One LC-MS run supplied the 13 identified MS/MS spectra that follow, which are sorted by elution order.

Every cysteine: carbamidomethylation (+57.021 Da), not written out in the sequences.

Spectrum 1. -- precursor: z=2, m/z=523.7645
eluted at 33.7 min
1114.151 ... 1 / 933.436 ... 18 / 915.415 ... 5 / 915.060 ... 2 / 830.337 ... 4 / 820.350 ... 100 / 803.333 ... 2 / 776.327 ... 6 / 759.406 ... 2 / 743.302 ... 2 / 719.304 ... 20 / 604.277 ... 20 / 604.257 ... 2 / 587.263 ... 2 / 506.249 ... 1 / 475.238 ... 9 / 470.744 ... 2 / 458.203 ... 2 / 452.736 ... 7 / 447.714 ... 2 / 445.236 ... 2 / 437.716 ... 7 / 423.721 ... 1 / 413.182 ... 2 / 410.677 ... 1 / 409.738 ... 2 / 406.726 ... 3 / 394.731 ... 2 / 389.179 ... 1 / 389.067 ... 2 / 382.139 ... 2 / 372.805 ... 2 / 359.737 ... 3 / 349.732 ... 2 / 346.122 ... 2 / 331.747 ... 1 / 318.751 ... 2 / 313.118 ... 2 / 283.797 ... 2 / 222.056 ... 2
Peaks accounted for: 475.238 [y3 +NWR] | 604.277 [y4 +E] | 719.304 [y5 +D] | 820.350 [y6 +T] | 410.677 [y6++] | 933.436 [y7 +I] | 803.333 [y6-NH3] | 915.415 [y7-H2O] | 346.122 [internal-TDE]
Likeliest peptide: IITDENWR
Chance of being right: 0.99
PTMs: none
Chemical formula: C46H71N13O15
Precursor mass error: -4.6 ppm
Matched intensity: 71%
Backbone bonds with an ion: 5 of 7
Neutral mass: 1045.514 Da

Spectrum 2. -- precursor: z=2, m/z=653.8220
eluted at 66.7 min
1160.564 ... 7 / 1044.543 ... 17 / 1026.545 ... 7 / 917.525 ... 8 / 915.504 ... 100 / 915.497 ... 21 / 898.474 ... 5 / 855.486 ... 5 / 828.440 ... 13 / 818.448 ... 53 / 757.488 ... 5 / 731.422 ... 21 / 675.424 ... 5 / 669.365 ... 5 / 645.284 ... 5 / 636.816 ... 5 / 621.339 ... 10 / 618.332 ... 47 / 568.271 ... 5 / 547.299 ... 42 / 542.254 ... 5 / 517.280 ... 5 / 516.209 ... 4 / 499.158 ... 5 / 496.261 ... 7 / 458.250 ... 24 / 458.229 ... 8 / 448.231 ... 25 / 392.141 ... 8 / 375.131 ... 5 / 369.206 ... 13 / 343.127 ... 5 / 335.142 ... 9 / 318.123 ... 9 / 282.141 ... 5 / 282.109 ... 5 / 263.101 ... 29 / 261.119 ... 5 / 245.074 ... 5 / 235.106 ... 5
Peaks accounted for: 335.142 [y2 +CR] | 448.231 [y3 +L] | 547.299 [y4 +V] | 618.332 [y5 +A] | 731.422 [y6 +L] | 818.448 [y7 +S] | 915.504 [y8 +P] | 458.250 [y8++] | 1044.543 [y9 +E] | 263.101 [b2 +FD] | 392.141 [b3 +E] | 318.123 [y2-NH3] | 898.474 [y8-NH3] | 1026.545 [y9-H2O] | 235.106 [a2] | 245.074 [internal-DE]
Likeliest peptide: FDEPSLAVLCR
Chance of being right: 0.99
PTMs: only the fixed ones
Chemical formula: C57H91N15O18S
Precursor mass error: -7.1 ppm
Matched intensity: 71%
Backbone bonds with an ion: 8 of 10
Neutral mass: 1305.629 Da

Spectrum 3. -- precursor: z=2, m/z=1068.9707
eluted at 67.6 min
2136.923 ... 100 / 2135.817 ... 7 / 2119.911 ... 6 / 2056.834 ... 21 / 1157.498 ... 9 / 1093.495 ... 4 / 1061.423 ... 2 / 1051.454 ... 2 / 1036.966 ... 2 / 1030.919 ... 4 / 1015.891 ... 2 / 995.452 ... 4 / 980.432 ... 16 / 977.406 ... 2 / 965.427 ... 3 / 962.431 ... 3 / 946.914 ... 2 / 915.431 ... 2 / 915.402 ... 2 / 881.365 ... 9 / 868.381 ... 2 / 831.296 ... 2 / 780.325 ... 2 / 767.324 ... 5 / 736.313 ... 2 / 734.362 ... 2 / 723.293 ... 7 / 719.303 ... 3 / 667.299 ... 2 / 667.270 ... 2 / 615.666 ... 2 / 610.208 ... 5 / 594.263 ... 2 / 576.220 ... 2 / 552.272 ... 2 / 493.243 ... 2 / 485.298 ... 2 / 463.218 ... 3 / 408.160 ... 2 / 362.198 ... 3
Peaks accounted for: 362.198 [y3 +SQK] | 767.324 [y6 +M(ox)EE] | 1157.498 [y9 +YQV] | 946.914 [y16++] | 594.263 [b5] | 723.293 [b6 +E] | 780.325 [b7 +G] | 881.365 [b8 +T] | 980.432 [b9 +V] | 977.406 [y8-NH3] | 962.431 [b9-H2O] | 1036.966 [p-CH4SO++] | 2136.923 [p]
Likeliest peptide: IMDSFEGTVYQVM(ox)EESQK
Chance of being right: 0.90
PTMs: oxidation on M13
Chemical formula: C91H141N21O34S2
Precursor mass error: -5.7 ppm
Matched intensity: 64%
Backbone bonds with an ion: 8 of 17
Neutral mass: 2135.927 Da

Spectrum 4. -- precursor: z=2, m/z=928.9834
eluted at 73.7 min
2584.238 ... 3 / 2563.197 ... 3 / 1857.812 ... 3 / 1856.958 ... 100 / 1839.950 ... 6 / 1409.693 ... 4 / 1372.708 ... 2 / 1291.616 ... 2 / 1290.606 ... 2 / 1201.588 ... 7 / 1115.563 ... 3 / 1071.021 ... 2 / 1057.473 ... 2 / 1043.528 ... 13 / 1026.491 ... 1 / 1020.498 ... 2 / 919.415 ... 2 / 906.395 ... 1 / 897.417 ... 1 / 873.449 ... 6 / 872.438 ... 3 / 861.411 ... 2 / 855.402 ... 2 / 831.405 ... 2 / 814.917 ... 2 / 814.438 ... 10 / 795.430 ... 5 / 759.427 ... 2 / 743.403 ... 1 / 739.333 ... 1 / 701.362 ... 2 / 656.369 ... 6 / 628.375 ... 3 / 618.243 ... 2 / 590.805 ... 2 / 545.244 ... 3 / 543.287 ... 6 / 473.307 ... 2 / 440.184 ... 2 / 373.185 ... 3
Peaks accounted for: 473.307 [y4] | 1043.528 [y10] | 1201.588 [y12 +SA] | 872.438 [y17++] | 543.287 [b5] | 656.369 [b6 +I] | 743.403 [b7 +S] | 814.438 [b8 +A] | 1026.491 [y10-NH3] | 814.917 [y16-H2O++] | 628.375 [a6] | 1856.958 [p] | 373.185 [internal-PQF]
Likeliest peptide: LPQFGISAPGSDVDINVK
Chance of being right: 0.90
PTMs: none
Chemical formula: C83H133N21O27
Precursor mass error: -8.5 ppm
Matched intensity: 70%
Backbone bonds with an ion: 6 of 17
Neutral mass: 1855.952 Da

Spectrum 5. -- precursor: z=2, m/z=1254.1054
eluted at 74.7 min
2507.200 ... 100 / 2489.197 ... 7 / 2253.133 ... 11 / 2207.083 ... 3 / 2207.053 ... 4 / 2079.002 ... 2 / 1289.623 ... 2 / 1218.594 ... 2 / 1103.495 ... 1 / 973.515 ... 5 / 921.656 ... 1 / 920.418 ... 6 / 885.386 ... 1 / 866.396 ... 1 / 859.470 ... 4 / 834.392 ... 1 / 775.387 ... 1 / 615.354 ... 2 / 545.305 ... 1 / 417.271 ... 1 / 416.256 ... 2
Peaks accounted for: 416.256 [y4] | 615.354 [y6 +AQ] | 859.470 [y8 +PF] | 973.515 [y9 +N] | 2079.002 [y20] | 2207.083 [y22 +GA] | 920.418 [b10] | 1103.495 [b12-NH3] | 2507.200 [p]
Likeliest peptide: VSNGAGTM(ox)SVSLVADENPFAQGALR
Chance of being right: 0.90
PTMs: oxidation on M8
Chemical formula: C105H171N31O38S
Precursor mass error: -6.4 ppm
Matched intensity: 78%
Backbone bonds with an ion: 7 of 24
Neutral mass: 2506.196 Da

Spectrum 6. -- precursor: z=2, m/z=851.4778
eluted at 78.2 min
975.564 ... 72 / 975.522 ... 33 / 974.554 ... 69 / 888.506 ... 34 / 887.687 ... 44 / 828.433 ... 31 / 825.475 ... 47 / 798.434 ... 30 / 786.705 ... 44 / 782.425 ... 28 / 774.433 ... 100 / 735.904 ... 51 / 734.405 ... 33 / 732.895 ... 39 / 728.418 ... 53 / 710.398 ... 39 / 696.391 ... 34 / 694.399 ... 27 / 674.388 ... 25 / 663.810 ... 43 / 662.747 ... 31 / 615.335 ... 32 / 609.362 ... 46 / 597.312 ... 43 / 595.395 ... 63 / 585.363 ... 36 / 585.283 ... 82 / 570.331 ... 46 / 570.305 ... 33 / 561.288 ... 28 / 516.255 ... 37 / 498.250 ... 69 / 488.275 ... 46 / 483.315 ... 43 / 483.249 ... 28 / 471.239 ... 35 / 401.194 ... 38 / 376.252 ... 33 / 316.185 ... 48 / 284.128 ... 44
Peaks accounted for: 774.433 [y7] | 974.554 [y9 +SL] | 316.185 [b3 +LTT] | 615.335 [b6 +EAV] | 728.418 [b7 +L] | 735.904 [y14-NH3++] | 498.250 [b5-H2O] | 710.398 [b7-H2O] | 975.564 [y9 isotope]
Likeliest peptide: LTTEAVLSLTVAEVQK
Chance of being right: 0.90
PTMs: none
Chemical formula: C75H132N18O26
Precursor mass error: -8.8 ppm
Matched intensity: 31%
Backbone bonds with an ion: 4 of 15
Neutral mass: 1700.941 Da

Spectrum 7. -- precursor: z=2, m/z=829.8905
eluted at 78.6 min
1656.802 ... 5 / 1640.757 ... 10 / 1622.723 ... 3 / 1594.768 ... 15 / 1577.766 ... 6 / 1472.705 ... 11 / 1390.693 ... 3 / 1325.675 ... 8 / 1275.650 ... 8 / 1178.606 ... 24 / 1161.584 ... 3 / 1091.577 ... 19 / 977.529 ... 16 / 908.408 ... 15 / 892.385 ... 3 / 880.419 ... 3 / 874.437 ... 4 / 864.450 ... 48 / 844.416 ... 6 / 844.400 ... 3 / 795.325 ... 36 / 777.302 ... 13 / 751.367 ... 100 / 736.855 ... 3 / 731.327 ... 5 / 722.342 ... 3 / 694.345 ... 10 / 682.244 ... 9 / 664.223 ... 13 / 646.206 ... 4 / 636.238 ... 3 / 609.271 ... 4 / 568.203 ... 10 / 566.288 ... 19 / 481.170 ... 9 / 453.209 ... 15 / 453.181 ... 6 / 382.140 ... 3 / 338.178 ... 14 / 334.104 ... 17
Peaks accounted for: 338.178 [y2 +YR] | 453.209 [y3 +D] | 566.288 [y4 +L] | 694.345 [y5 +Q] | 751.367 [y6 +G] | 864.450 [y7 +I] | 977.529 [y8 +L] | 1091.577 [y9 +N] | 1178.606 [y10 +S] | 1325.675 [y11 +F] | 1472.705 [y12 +M(ox)] | 736.855 [y12++] | 334.104 [b3 +DAM(ox)] | 481.170 [b4 +F] | 568.203 [b5 +S] | 682.244 [b6 +N] | 795.325 [b7 +L] | 908.408 [b8 +I] | 1161.584 [y10-NH3] | 731.327 [b7-CH4SO] | 844.416 [b8-CH4SO] | 880.419 [a8] | 382.140 [internal-M(ox)FS]
Likeliest peptide: DAM(ox)FSNLIGQLDYR
Chance of being right: 0.99
PTMs: oxidation on M3
Chemical formula: C72H111N19O24S
Precursor mass error: -6.4 ppm
Matched intensity: 79%
Backbone bonds with an ion: 11 of 13
Neutral mass: 1657.766 Da

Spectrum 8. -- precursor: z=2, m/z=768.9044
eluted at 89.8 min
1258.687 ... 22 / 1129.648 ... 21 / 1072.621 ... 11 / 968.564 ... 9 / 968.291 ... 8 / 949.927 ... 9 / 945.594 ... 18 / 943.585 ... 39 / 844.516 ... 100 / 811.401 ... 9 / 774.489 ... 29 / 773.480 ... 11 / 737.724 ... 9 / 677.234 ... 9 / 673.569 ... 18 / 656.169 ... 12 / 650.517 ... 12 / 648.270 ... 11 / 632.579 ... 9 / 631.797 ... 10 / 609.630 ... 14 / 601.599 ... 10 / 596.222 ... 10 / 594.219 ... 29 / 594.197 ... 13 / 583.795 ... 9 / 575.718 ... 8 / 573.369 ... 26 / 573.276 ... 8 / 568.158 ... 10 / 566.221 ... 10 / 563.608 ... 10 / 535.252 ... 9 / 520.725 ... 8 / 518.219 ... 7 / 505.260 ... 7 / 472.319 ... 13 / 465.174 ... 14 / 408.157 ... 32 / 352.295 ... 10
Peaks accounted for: 472.319 [y4] | 573.369 [y5 +T] | 773.480 [y7 +SL] | 844.516 [y8 +A] | 943.585 [y9 +V] | 1072.621 [y10 +E] | 1129.648 [y11 +G] | 1258.687 [y12 +E] | 408.157 [b3 +MFE] | 465.174 [b4 +G] | 594.219 [b5 +E] | 566.221 [a5]
Likeliest peptide: MFEGEVASLTAILR
Chance of being right: 0.99
PTMs: none
Chemical formula: C68H113N17O21S
Precursor mass error: -4.9 ppm
Matched intensity: 52%
Backbone bonds with an ion: 8 of 13
Neutral mass: 1535.794 Da

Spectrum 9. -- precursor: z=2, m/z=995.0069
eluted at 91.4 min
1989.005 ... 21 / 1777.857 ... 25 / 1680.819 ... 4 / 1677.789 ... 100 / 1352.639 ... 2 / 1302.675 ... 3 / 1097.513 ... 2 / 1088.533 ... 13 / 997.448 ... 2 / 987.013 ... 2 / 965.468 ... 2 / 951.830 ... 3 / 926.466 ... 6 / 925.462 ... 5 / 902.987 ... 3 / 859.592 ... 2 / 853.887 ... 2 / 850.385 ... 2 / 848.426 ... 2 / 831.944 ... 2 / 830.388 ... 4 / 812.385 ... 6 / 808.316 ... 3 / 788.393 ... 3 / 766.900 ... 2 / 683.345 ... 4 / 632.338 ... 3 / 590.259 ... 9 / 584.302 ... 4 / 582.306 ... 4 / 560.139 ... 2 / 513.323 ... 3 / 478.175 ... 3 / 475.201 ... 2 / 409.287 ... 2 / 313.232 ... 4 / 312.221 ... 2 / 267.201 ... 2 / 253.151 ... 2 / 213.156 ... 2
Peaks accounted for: 582.306 [y4] | 683.345 [y5 +T] | 812.385 [y6 +E] | 925.462 [y7 +L] | 1088.533 [y8 +Y] | 1302.675 [y10 +TL] | 1677.789 [y13 +PMM(ox)] | 213.156 [b2 +VI] | 312.221 [b3 +V] | 409.287 [b4 +P] | 788.393 [b7 +MM(ox)T] | 830.388 [y13-H2O++] | 1989.005 [p] | 475.201 [internal-VPMM(ox)] | 590.259 [internal-PMM(ox)TL]
Likeliest peptide: VIVPMM(ox)TLYLETPYFR
Chance of being right: 0.85
Competing matches: VIVPM(ox)MTLYLETPYFR, probability 0.15
PTMs: oxidation on M6
Chemical formula: C94H145N19O24S2
Precursor mass error: -8.0 ppm
Matched intensity: 67%
Backbone bonds with an ion: 10 of 15
Neutral mass: 1987.999 Da

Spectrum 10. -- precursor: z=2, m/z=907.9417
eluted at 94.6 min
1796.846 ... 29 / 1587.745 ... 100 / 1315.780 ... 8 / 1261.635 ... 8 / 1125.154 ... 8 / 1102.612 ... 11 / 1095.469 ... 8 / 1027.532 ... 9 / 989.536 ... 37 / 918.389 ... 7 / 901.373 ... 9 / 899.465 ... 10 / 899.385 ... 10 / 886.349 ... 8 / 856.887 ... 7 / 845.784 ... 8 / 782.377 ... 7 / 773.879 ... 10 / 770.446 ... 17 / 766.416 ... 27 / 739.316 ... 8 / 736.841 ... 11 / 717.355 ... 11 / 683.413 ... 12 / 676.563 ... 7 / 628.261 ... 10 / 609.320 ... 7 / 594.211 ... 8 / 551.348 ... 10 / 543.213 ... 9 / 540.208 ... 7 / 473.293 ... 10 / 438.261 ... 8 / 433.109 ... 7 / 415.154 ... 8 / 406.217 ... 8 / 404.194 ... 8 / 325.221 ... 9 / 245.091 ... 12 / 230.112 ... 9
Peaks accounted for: 766.416 [y6] | 1027.532 [y8 +FN] | 1261.635 [y10 +SF] | 1587.745 [y13 +PND] | 736.841 [y12-H2O++] | 918.389 [b8-NH3]
Likeliest peptide: QVPNDSFFNFFSPLR
Chance of being right: 0.90
PTMs: none
Chemical formula: C86H119N21O23
Precursor mass error: -5.5 ppm
Matched intensity: 31%
Backbone bonds with an ion: 4 of 14
Neutral mass: 1813.869 Da

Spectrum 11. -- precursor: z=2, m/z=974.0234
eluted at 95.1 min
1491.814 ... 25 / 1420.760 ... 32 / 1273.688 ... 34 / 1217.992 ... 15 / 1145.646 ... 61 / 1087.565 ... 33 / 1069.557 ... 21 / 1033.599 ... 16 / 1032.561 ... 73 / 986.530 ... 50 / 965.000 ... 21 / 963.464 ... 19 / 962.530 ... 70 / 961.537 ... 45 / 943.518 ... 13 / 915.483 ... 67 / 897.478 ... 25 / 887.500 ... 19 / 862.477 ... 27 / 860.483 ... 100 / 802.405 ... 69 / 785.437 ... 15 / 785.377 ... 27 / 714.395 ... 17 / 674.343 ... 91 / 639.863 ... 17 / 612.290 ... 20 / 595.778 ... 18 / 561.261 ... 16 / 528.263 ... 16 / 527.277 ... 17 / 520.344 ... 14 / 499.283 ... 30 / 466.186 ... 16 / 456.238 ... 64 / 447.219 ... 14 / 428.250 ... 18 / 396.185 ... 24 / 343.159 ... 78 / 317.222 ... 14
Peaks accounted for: 520.344 [y4] | 860.483 [y7 +PNE] | 961.537 [y8 +T] | 1032.561 [y9 +A] | 1145.646 [y10 +L] | 1273.688 [y11 +Q] | 1420.760 [y12 +F] | 1491.814 [y13 +A] | 343.159 [b4] | 456.238 [b5 +L] | 527.277 [b6 +A] | 674.343 [b7 +F] | 802.405 [b8 +Q] | 915.483 [b9 +L] | 986.530 [b10 +A] | 1087.565 [b11 +T] | 943.518 [y8-H2O] | 785.377 [b8-NH3] | 897.478 [b9-H2O] | 1069.557 [b11-H2O] | 499.283 [a6] | 965.000 [p-H2O++] | 447.219 [internal-DLAF]
Likeliest peptide: GGLDLAFQLATPNEIFIK
Chance of being right: 0.99
PTMs: none
Chemical formula: C91H143N21O26
Precursor mass error: -9.8 ppm
Matched intensity: 74%
Backbone bonds with an ion: 9 of 17
Neutral mass: 1946.032 Da

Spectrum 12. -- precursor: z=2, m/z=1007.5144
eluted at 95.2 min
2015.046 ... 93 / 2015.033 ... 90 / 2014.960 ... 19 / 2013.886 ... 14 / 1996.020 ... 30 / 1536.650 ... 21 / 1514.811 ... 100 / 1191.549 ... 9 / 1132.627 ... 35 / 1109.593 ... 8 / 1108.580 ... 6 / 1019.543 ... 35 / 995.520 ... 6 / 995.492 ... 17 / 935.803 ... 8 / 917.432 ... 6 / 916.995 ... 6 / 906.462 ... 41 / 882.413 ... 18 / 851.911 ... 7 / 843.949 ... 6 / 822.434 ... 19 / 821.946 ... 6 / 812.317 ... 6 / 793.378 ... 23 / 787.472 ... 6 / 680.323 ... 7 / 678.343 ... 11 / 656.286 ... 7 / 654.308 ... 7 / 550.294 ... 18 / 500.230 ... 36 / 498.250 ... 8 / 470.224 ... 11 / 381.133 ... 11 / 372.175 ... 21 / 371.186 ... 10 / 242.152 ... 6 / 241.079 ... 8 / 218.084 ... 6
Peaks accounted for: 550.294 [y4] | 793.378 [y6 +DQ] | 906.462 [y7 +I] | 1019.543 [y8 +I] | 1132.627 [y9 +I] | 1514.811 [y13] | 372.175 [b3 +EEI] | 500.230 [b4 +Q] | 654.308 [b6 +PG] | 882.413 [b8 +DI] | 995.492 [b9 +I] | 1108.580 [b10 +I] | 241.079 [b2-H2O] | 1109.593 [b10 isotope]
Likeliest peptide: EEIQPGDIIIIDQFIDR
Chance of being right: 0.99
PTMs: none
Chemical formula: C90H144N22O30
Precursor mass error: -13.7 ppm
Matched intensity: 47%
Backbone bonds with an ion: 8 of 16
Neutral mass: 2013.014 Da

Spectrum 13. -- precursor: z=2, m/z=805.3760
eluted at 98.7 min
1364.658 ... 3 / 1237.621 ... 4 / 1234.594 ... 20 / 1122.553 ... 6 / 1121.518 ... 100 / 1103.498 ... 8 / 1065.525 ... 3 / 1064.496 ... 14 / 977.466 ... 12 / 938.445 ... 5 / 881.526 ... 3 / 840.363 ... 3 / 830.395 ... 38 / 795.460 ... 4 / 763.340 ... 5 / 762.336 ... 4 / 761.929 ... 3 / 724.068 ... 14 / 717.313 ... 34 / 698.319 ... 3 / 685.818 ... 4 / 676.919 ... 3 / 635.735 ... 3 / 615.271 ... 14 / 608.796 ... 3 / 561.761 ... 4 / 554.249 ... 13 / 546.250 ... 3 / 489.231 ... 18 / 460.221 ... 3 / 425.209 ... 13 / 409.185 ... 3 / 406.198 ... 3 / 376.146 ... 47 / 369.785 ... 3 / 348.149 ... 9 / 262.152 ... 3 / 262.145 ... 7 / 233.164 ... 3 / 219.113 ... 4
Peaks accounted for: 1064.496 [y8] | 1121.518 [y9 +G] | 1234.594 [y10 +L] | 376.146 [b3 +(pyro)-QYT] | 489.231 [b4 +L] | 546.250 [b5 +G] | 1103.498 [y9-H2O] | 608.796 [y10-H2O++] | 348.149 [a3]
Likeliest peptide: (pyro)-QYTLGEFAREQER
Chance of being right: 0.90
PTMs: cyclisation to pyroglutamate on the N-terminus
Chemical formula: C70H104N20O24
Precursor mass error: -9.8 ppm
Matched intensity: 50%
Backbone bonds with an ion: 3 of 12
Neutral mass: 1608.737 Da

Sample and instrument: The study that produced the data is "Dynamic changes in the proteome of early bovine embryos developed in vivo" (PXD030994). organism=Bos taurus. Recorded for this sample: strain: Holstein (donor dams); material: pooled embryos; setting: developed in vivo; time: 8-12 cell stage. Proteins were proteolysed with trypsin. The spectra were recorded on timsTOF Pro.